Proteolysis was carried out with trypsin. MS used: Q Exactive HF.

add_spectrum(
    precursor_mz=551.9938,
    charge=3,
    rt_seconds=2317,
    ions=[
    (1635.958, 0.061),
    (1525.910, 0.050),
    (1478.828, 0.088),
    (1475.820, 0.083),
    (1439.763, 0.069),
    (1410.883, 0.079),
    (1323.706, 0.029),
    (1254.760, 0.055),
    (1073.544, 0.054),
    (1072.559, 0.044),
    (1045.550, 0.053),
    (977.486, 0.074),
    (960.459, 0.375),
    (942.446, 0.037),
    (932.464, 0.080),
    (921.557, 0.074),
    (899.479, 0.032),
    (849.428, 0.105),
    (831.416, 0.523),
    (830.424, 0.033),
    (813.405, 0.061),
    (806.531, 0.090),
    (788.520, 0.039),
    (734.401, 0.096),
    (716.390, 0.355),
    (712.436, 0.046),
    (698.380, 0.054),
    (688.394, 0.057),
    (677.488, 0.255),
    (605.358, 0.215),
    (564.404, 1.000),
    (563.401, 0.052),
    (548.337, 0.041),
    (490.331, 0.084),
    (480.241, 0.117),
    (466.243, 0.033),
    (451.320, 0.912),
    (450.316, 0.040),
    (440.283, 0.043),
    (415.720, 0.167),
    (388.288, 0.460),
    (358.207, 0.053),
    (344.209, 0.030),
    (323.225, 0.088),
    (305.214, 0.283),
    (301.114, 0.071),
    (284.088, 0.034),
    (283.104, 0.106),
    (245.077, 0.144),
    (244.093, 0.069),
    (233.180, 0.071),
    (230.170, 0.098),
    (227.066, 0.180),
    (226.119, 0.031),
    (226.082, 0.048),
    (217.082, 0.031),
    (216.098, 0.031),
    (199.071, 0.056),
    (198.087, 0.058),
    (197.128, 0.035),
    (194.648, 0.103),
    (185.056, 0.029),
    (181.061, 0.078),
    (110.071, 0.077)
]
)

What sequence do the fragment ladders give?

The precursor appears at m/z 551.9938 with charge 3+; its neutral mass is 1652.960 Da.

The y series is read from the C-terminus and starts from water plus a proton (19.018):
y1 451.320: +432.302 = K(+304.21)
y2 564.404: +113.084 = L/I
y3 677.488: +113.084 = L/I
y4 806.531: +129.043 = E
y5 921.557: +115.026 = D
y7 1410.883: +489.326 = a gap that fits G + K(+304.21) (order open)
y8 1525.910: +115.027 = D
The whole peptide (MH+) lies 128.06 above the last y ion, matching Q

The b-ion series, read from the N-terminus, with a start of 1.007 (one proton):
b2 244.093: +243.086 = a gap that fits D + Q, or E + N, or G + W (order open)
b3 301.114: +57.021 = G
b? 977.486: +676.372 = an unresolved gap
Subtracting water and the last b ion from MH+: 658.47 = an unresolved gap

Between the cleavages of b 301.114 and y 921.557, by the precursor mass: 432.30 = K(+304.21)

The peptide in the match is QDGK[+304.2071]DEIIK[+304.2071], at 1652.959 Da by calculation. Telling L from I takes more than these masses.

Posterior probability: 99%
Fragment assignments: 216.098 a2, 217.082 DE-CO internal, 226.082 b2-H2O, 227.066 b2-NH3, 244.093 b2, 245.077 DE internal, 283.104 b3-H2O, 284.088 b3-NH3, 301.114 b3, 305.214 intact tag, 358.207 b4-H2O²⁺, 415.720 b5-H2O²⁺, 451.320 y1, 480.241 b6-H2O²⁺, 490.331 GK[+304.2071] internal, 548.337 K[+304.2071]D internal, 564.404 y2, 605.358 DGK[+304.2071] internal, 677.488 y3, 716.390 b4-NH3, 734.401 GK[+304.2071]DE internal, 788.520 y4-H2O, 806.531 y4, 831.416 b5-NH3, 921.557 y5, 960.459 b6-NH3, 977.486 b6, 1072.559 b7-H2O, 1073.544 b7-NH3, 1410.883 y7, 1525.910 y8